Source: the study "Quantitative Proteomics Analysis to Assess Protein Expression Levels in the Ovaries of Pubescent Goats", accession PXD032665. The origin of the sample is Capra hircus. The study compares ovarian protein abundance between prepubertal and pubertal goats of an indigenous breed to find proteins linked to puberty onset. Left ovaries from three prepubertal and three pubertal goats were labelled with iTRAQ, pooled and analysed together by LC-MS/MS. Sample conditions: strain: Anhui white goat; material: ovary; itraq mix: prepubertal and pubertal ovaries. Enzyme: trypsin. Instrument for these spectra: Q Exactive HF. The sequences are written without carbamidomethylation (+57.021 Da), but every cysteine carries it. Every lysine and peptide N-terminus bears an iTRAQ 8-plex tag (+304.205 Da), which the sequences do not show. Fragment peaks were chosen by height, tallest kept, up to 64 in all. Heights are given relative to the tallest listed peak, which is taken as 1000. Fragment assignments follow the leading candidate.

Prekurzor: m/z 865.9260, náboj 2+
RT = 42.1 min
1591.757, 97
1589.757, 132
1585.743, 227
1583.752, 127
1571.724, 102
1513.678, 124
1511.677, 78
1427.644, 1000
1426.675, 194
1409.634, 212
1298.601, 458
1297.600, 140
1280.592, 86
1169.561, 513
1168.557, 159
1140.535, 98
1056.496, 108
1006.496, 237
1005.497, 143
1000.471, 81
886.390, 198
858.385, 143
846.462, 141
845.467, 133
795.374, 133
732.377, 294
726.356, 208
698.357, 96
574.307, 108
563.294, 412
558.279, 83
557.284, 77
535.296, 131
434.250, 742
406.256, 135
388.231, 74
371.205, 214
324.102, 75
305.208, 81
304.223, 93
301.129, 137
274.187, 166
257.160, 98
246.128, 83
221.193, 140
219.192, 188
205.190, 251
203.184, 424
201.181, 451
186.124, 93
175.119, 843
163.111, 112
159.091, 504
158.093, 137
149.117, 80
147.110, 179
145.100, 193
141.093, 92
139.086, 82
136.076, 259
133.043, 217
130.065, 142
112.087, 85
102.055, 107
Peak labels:
102.055 → immonium E
112.087 → immonium R-NH3
133.043 → immonium C(cam)
136.076 → immonium Y
158.093 → y1-NH3
159.091 → immonium W
175.119 → y1
257.160 → y2-NH3
274.187 → y2
301.129 → int(WN)
324.102 → int(YC)
371.205 → y3-NH3
388.231 → y3
406.256 → a1
434.250 → b1
535.296 → a2
557.284 → y4-NH3
563.294 → b2
574.307 → y4
698.357 → a3
726.356 → b3
732.377 → y6
845.467 → y7
886.390 → b4
1005.497 → y8
1056.496 → b6
1168.557 → y9
1297.600 → y10
Plausible peptides:
1. EEYCIGTWNVR | very strong, 99%
Molecular formula: C69[13C]7H115N20[15N]O23S
Cleavages seen: 10 of 10
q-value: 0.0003
Neutral mass: 1729.837 Da
Order not fixed by the main ion series: none